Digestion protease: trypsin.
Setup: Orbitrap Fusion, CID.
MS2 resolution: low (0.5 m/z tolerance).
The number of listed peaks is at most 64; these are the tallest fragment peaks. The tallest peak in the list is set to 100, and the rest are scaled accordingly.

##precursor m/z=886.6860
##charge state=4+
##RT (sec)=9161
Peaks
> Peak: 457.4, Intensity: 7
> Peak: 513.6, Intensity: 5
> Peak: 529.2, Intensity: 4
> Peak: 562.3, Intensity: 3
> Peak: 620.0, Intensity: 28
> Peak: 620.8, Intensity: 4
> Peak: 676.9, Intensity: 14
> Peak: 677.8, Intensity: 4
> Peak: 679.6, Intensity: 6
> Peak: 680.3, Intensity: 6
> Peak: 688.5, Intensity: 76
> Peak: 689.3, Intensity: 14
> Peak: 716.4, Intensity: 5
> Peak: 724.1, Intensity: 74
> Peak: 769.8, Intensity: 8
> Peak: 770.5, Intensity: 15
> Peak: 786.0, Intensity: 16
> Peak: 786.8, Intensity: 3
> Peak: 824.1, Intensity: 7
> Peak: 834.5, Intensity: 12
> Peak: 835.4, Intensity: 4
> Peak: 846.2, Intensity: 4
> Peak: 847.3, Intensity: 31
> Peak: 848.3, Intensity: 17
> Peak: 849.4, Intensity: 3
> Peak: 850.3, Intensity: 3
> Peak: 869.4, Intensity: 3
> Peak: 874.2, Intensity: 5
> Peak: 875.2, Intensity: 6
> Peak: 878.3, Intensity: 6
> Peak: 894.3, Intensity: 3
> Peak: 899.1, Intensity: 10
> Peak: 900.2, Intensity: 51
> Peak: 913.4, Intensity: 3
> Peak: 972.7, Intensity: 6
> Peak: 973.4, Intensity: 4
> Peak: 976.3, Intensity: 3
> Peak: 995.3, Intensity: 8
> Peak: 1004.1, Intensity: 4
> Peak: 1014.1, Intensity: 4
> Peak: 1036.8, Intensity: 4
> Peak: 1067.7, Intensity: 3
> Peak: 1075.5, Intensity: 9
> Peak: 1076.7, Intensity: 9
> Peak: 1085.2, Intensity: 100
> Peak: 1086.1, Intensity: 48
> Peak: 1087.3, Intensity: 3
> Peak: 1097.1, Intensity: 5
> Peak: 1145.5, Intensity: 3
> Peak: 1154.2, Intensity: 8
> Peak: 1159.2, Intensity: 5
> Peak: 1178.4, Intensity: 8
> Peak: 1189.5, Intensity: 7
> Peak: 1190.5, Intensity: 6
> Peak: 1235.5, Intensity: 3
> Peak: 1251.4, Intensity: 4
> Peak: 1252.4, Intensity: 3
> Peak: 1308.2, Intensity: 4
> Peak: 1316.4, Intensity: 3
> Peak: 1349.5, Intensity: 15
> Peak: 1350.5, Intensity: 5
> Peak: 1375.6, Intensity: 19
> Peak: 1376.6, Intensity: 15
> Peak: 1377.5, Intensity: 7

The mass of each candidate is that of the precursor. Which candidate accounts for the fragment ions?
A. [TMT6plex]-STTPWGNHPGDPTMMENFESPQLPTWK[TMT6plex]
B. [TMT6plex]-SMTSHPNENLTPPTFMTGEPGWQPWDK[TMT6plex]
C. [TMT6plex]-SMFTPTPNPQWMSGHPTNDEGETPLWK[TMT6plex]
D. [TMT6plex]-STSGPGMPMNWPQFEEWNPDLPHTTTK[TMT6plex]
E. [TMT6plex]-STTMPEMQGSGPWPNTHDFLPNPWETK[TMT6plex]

Option D, [TMT6plex]-STSGPGMPMNWPQFEEWNPDLPHTTTK[TMT6plex].

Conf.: very strong
Annotation: b4 = 562.3; y9++ = 620.0; y10++ = 676.9; b11++ = 688.5; b6 = 716.4; y16+++ = 724.1; y11++ = 769.8; y17+++ = 786.0; y12++ = 834.5; b7 = 847.3; b7 13C = 848.3; y13++ = 899.1; y20+++ = 900.2; y6 = 913.4; y14++ = 972.7; b9 = 1075.5; y26+++ or y16-NH3++ = 1076.7; y16++ = 1085.2; b10 = 1189.5; b10 13C = 1190.5; y20++ = 1349.5; b11 = 1375.6; b11 13C = 1376.6